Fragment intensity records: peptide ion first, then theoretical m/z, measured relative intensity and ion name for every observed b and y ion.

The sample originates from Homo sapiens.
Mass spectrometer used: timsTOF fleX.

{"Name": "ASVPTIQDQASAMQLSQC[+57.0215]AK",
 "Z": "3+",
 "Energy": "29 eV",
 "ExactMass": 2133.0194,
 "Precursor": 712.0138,
 "msms": [[834.4138, 999, "y(7)"], [593.2712, 979, "y(5)"], [938.9482, 732, "y(17)^2"], [706.3552, 573, "y(6)"], [506.2391, 557, "y(4)"], [417.7105, 410, "y(7)^2"], [518.7493, 390, "y(9)^2"], [483.2308, 371, "y(8)^2"], [597.7839, 335, "y(11)^2"], [719.3267, 309, "y(13)^2"], [697.3879, 286, "b(7)"], [940.4734, 277, "b(9)"], [378.1806, 267, "y(3)"], [1194.5605, 254, "y(11)"], [783.3560, 247, "y(14)^2"], [218.1499, 241, "y(2)"], [562.2654, 238, "y(10)^2"], [1169.5797, 221, "b(12)"], [456.2453, 211, "b(5)"], [569.3293, 211, "b(6)"], [1036.4915, 205, "y(9)"], [1098.5426, 199, "b(11)"], [965.4543, 166, "y(8)"], [812.4149, 160, "b(8)"], [1123.5234, 150, "y(10)"], [1300.6202, 150, "b(13)"], [661.8132, 146, "y(12)^2"], [355.1976, 143, "b(4)"], [1011.5106, 130, "b(10)"], [1437.6461, 130, "y(13)"], [839.8980, 107, "y(15)^2"]]}

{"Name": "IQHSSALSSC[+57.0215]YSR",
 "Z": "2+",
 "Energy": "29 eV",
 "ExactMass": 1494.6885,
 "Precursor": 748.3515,
 "msms": [[379.2088, 999, "b(3)"], [1030.4623, 578, "y(9)"], [553.2729, 481, "b(5)"], [1117.4943, 253, "y(10)"], [943.4302, 120, "y(8)"]]}

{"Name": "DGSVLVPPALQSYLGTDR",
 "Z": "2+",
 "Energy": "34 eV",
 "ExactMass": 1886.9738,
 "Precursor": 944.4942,
 "msms": [[571.3086, 999, "b(6)"], [1317.6797, 469, "y(12)"], [472.2402, 348, "b(5)"], [836.4512, 282, "b(9)"], [939.4531, 232, "y(8)"], [1416.7482, 227, "y(13)"], [359.1561, 217, "b(4)"], [668.3614, 207, "b(7)"], [1327.6892, 116, "b(13)"]]}

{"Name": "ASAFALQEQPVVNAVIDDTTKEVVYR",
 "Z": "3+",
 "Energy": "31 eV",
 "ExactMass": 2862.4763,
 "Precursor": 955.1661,
 "msms": [[561.3031, 999, "b(6)"], [1088.0682, 749, "y(19)^2"], [818.4043, 711, "b(8)"], [1208.6395, 634, "y(21)^2"], [689.3617, 596, "b(7)"], [1023.5469, 567, "y(18)^2"], [946.4629, 538, "b(9)"], [498.2797, 471, "y(8)^2"], [1244.1581, 327, "y(22)^2"], [793.4567, 298, "y(6)"], [448.2191, 259, "b(5)"], [959.5176, 183, "y(17)^2"], [910.9913, 96, "y(16)^2"], [995.5520, 86, "y(8)"]]}